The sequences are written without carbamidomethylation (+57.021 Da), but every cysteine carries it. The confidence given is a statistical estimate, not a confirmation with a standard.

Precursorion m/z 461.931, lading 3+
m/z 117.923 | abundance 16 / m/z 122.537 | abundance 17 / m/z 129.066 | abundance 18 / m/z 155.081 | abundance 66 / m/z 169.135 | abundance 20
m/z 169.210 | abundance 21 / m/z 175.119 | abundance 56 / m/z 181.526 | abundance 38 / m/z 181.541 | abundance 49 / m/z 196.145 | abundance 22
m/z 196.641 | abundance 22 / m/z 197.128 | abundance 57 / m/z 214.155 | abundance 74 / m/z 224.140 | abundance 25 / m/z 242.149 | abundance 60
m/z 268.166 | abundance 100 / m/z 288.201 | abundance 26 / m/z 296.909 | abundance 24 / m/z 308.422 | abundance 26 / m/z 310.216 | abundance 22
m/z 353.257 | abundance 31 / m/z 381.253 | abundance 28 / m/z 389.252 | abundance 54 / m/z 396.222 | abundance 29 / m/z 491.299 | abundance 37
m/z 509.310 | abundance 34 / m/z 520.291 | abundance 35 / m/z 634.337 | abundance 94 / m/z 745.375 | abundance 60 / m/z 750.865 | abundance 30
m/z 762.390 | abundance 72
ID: QIPGLIQNMTIR
Posterior probability: 99%
Molecular formula: C60H106N18O17S
Protein's organism: Mus musculus
Measured neutral mass: 1382.771 Da
Ions assigned:
* 175.12 = y1
* 288.20 = y2
* 389.25 = y3
* 520.29 = y4
* 634.34 = y5
* 762.39 = y6
* 242.15 = b2
* 396.22 = b4
* 509.31 = b5
* 745.38 = y6-NH3
* 224.14 = b2-H2O
* 491.30 = b5-H2O
* 214.16 = a2
* 155.08 = internal-PG
* 268.17 = internal-IPG

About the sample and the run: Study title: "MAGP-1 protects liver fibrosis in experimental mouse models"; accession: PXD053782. In terms of species, the sample is from Mus musculus. Liver decellularized with NaCl then SDS and acetone wash; reduced, alkylated, PNGase F deglycosylated, digested with Lys-C and trypsin, C18 desalted; nanoLC on C18 column, Orbitrap Eclipse with FAIMS, label-free DDA with HCD. Recorded for this sample: material: liver extracellular matrix scaffold; genotype: wild type (Mfap2+/+ littermate); treatment: carbon tetrachloride (CCl4) injection; time: 8 weeks of CCl4; extract: decellularized insoluble matrix, in-solution digest. Protein cleavage by trypsin. The peptide ions were fragmented by HCD.